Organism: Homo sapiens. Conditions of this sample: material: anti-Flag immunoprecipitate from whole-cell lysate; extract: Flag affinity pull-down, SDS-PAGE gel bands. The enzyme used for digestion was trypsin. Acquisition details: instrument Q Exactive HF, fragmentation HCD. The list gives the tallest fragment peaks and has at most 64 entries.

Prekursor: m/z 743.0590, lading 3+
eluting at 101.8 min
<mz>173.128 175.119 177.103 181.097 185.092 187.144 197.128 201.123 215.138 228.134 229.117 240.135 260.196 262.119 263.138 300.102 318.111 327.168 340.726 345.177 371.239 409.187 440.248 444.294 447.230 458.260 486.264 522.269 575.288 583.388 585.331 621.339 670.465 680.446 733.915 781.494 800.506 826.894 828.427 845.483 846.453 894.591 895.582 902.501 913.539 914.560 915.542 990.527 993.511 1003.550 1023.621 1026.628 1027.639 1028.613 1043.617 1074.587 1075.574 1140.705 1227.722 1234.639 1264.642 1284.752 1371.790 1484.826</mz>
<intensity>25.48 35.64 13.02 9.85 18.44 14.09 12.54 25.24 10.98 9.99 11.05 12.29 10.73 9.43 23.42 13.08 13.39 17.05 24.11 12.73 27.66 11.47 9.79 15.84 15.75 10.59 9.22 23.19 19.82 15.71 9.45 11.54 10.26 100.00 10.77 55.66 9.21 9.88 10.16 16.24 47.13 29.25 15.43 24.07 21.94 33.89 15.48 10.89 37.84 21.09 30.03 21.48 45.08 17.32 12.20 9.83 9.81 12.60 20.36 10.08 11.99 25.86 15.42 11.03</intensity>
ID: [Carbamidomethyl]-FGFIVIDGSGALFGTLQGNTR (65%)
Observed mass: 2226.155 Da
Peaks accounted for: 175.12 = y1, 177.10 = a1, 262.12 = b2, 409.19 = b3, 447.23 = y4, 522.27 = b4, 575.29 = y5, 621.34 = b5, 828.43 = y8-H2O, 846.45 = y8, 993.51 = b9, 1234.64 = b12